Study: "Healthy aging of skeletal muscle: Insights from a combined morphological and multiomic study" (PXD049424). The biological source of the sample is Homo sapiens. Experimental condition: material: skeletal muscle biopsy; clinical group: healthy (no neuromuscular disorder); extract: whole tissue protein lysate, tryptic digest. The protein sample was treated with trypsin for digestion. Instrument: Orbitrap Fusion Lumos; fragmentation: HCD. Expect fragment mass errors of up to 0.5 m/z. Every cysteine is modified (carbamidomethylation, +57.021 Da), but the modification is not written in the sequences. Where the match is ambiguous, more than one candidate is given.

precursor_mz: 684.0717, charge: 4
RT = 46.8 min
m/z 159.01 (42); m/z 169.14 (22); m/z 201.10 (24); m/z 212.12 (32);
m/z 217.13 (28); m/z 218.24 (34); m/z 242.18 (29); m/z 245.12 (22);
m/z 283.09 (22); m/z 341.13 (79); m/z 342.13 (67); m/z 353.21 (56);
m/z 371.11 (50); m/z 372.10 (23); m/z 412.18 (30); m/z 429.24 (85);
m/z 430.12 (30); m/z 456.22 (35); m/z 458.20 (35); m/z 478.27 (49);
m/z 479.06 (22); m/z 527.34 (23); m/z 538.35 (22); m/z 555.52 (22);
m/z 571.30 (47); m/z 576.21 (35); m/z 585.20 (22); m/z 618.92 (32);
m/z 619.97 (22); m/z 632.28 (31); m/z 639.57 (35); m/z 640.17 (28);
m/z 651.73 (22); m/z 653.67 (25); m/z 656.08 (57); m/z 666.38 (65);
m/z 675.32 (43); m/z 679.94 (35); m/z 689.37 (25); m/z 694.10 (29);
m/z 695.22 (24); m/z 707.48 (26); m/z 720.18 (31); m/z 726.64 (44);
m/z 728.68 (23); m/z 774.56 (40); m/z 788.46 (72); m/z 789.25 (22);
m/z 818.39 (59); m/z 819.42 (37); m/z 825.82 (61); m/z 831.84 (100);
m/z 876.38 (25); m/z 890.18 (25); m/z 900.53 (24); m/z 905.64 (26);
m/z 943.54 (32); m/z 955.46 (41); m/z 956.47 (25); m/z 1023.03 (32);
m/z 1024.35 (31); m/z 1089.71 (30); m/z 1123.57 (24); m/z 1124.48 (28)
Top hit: [Acetyl]-AKEWGYASHNGPDHWHELFPNAK - 98%
PTMs: acetylation on the N-terminus
Molecular formula: C126H169N35O35
Theoretical neutral mass: 2732.2520 Da
Mass error: +2.1 ppm
Explained intensity: 44%
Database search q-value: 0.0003
Protein: Carbonic anhydrase 3 (CA3, P07451)
Precursor neutral mass: 2732.258 Da
What each peak is:
218.24,y2+
429.24,y4+
576.21,y5+
689.37,y6+
818.39,y7+
955.46,y8+
478.27,y8++
571.30,y9++
774.56,y13++
831.84,y14++
943.54,y16++
707.48,y18+++
726.64,y19+++
242.18,b2+
371.11,b3+
728.68,b13++
890.18,b15++
1023.03,b17++
201.10,y2-NH3+
412.18,y4-NH3+
1123.57,y9-H2O+
1124.48,y9-NH3+
159.01,imm W
430.12,y4+ isotope
819.42,y7+ isotope
956.47,y8+ isotope